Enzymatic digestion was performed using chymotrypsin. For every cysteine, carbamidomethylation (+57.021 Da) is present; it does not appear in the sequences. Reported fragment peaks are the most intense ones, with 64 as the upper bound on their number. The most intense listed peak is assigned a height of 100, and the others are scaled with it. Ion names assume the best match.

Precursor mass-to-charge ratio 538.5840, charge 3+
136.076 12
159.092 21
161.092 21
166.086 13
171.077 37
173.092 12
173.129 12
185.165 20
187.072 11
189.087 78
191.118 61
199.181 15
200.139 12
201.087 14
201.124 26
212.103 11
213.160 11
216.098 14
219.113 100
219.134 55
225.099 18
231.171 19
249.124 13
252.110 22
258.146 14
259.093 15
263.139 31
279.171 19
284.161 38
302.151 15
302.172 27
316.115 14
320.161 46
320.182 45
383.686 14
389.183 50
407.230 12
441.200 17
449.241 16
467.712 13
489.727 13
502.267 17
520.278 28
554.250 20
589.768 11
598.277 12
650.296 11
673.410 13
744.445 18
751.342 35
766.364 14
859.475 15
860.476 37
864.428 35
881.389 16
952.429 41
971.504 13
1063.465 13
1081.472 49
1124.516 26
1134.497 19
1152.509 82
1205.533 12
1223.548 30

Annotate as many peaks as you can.
mz,ion
1152.509,b10
1081.472,b9
952.429,b8
1223.548,b11
1124.516,a10
252.110,b2
159.092,immonium W
1134.497,b10-H2O
231.171,y2
441.200,b7++
881.389,b7
383.686,b6++
316.115,int(EDA)
766.364,b6
1063.465,b9-H2O
467.712,b8-H2O++
1205.533,b11-H2O
213.160,y2-H2O

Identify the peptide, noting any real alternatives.
HNAKWEDAEAACVL
Reliability: 99%

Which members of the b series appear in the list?
b2, b6, b7, b8, b9, b10 and b11.

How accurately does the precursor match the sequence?
Theory gives m/z 538.5841; the error is then -0.1 ppm.